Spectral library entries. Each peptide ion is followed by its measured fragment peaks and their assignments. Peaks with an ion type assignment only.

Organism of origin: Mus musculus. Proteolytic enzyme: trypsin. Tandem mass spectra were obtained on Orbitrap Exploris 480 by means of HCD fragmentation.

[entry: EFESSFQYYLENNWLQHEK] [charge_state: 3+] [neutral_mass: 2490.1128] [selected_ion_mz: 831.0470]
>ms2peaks
- 110.0712 / 17% [imm H]
- 120.0806 / 100% [imm F]
- 129.1019 / 16% [y1-H2O]
- 136.0755 / 48% [imm Y]
- 147.1126 / 17% [y1]
- 249.1235 / 76% [a2]
- 259.1077 / 36% [b2-H2O]
- 277.1185 / 20% [b2]
- 388.1510 / 22% [b3-H2O]
- 413.2141 / 31% [y3]
- 524.2460 / 13% [y4-NH3]
- 541.2730 / 20% [y4]
- 654.3568 / 21% [y5]
- 840.4370 / 15% [y6]
- 937.4524 / 40% [y7-NH3]
- 954.4828 / 15% [y7]
- 1197.5651 / 31% [y9]
- 1310.6471 / 29% [y10]
- 1473.7169 / 22% [y11]
Match probability: 0.99

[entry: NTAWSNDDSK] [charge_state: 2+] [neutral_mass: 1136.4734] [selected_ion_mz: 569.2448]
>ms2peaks
- 129.1020 / 100% [y1-H2O]
- 130.0861 / 35% [y1-NH3]
- 147.1128 / 67% [y1]
- 159.0909 / 19% [imm W]
- 188.1030 / 29% [a2]
- 198.0873 / 19% [b2-H2O]
- 199.0708 / 15% [b2-NH3]
- 216.0976 / 65% [b2]
- 269.1250 / 16% [b3-H2O]
- 349.1708 / 13% [y3]
- 578.2413 / 16% [y5]
- 665.2720 / 61% [y6]
- 851.3499 / 49% [y7]
- 922.3803 / 32% [y8]
Match probability: 0.99

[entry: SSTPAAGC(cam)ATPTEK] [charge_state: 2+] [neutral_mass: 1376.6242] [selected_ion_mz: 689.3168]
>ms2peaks
- 129.0657 / 11% [internal-AG]
- 129.1022 / 26% [y1-H2O]
- 130.0862 / 11% [y1-NH3]
- 141.1022 / 40% [internal-PA-CO]
- 147.1125 / 25% [y1]
- 157.0607 / 12% [b2-H2O]
- 169.0970 / 55% [internal-PA]
- 171.1136 / 7% [internal-TP-CO]
- 175.0724 / 7% [b2]
- 181.0981 / 7% [internal-TP-H2O]
- 199.1089 / 9% [internal-TP]
- 213.0888 / 6% [internal-TE-H2O]
- 231.0996 / 7% [internal-TE]
- 240.1338 / 33% [internal-PAA]
- 252.1339 / 30% [internal-TPA-H2O]
- 258.1103 / 32% [b3-H2O]
- 258.1464 / 12% [y2-H2O]
- 270.1453 / 10% [internal-TPA]
- 276.1555 / 11% [y2]
- 297.1568 / 9% [internal-PAAG]
- 328.1527 / 9% [internal-PTE]
- 377.2073 / 7% [y3]
- 429.2002 / 6% [internal-TPTE]
- 456.2468 / 18% [y4-H2O]
- 474.2561 / 100% [y4]
- 542.7624 / 5% [y11-H2O(2+)]
- 551.7634 / 86% [y11(2+)]
- 575.3049 / 24% [y5]
- 593.2824 / 17% [y12-H2O(2+)]
- 602.2905 / 9% [y12(2+)]
- 806.3718 / 19% [y7]
- 863.3920 / 68% [y8]
- 934.4289 / 81% [y9]
- 1005.4661 / 53% [y10]
- 1102.5190 / 61% [y11]
Match probability: 0.99

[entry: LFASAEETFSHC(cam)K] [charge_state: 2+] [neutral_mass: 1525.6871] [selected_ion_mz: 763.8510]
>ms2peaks
- 110.0710 / 59% [imm H]
- 120.0806 / 84% [imm F]
- 129.1020 / 60% [y1-H2O]
- 130.0861 / 20% [y1-NH3]
- 147.1127 / 49% [y1]
- 233.1647 / 100% [a2]
- 261.1591 / 88% [b2]
- 307.1422 / 22% [y2]
- 332.1988 / 11% [b3]
- 444.1993 / 27% [y3]
- 531.2345 / 25% [y4]
- 678.3066 / 13% [y5]
- 779.3447 / 23% [y6]
- 908.3865 / 29% [y7]
- 1037.4347 / 28% [y8]
- 1108.4828 / 27% [y9]
- 1195.5046 / 40% [y10]
- 1266.5396 / 46% [y11]
Match probability: 0.99

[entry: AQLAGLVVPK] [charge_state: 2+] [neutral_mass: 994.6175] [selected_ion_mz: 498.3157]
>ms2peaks
- 129.1022 / 44% [y1-H2O]
- 130.0860 / 20% [y1-NH3]
- 147.1126 / 38% [y1]
- 172.1085 / 7% [a2]
- 183.0763 / 50% [b2-NH3]
- 200.1028 / 100% [b2]
- 226.1546 / 15% [y2-H2O]
- 242.1502 / 33% [internal-LAG]
- 244.1652 / 85% [y2]
- 270.1804 / 14% [internal-GLV]
- 313.1851 / 12% [b3]
- 341.2178 / 33% [internal-AGLV]
- 343.2339 / 18% [y3]
- 355.2360 / 12% [internal-LAGL]
- 612.4114 / 18% [y6]
- 683.4449 / 26% [y7]
- 796.5280 / 32% [y8]
Match probability: 0.99

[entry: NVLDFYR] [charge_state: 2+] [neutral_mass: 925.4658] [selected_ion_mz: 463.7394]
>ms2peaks
- 120.0806 / 100% [imm F]
- 136.0756 / 26% [imm Y]
- 158.0924 / 10% [y1-NH3]
- 175.1188 / 34% [y1]
- 186.1235 / 80% [a2]
- 214.1181 / 11% [b2]
- 485.2501 / 37% [y3]
- 600.2766 / 27% [y4]
- 713.3601 / 50% [y5]
Match probability: 0.90